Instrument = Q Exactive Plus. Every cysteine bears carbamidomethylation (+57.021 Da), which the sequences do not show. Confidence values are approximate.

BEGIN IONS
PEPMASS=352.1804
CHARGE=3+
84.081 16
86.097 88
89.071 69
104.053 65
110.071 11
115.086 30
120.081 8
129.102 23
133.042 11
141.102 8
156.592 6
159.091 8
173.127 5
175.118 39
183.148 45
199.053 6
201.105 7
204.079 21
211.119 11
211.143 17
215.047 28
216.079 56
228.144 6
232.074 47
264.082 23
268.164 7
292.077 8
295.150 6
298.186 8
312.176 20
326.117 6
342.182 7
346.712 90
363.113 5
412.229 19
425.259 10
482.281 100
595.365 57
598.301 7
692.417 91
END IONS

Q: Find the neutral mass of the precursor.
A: By the relation M = (m/z − 1.00728) × 3, M is 1053.519 Da.

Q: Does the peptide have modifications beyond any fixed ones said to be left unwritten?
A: Nope.

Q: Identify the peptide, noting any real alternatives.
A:
1. ACMPLGLHR [99%]

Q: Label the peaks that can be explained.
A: 175.118 (y1) | 312.176 (y2) | 156.592 (y2++) | 425.259 (y3) | 482.281 (y4) | 595.365 (y5) | 298.186 (y5++) | 692.417 (y6) | 346.712 (y6++) | 412.229 (y7++) | 232.074 (b2) | 363.113 (b3) | 295.150 (y2-NH3) | 204.079 (a2) | 183.148 (internal PL-CO) | 211.143 (internal PL) | 264.082 (internal CM-CO) | 268.164 (internal PLG) | 292.077 (internal CM) | 342.182 (internal MPL) | 86.097 (imm(L/I)) | 104.053 (imm(M)) | 110.071 (imm(H)) | 133.042 (imm(C(cam)))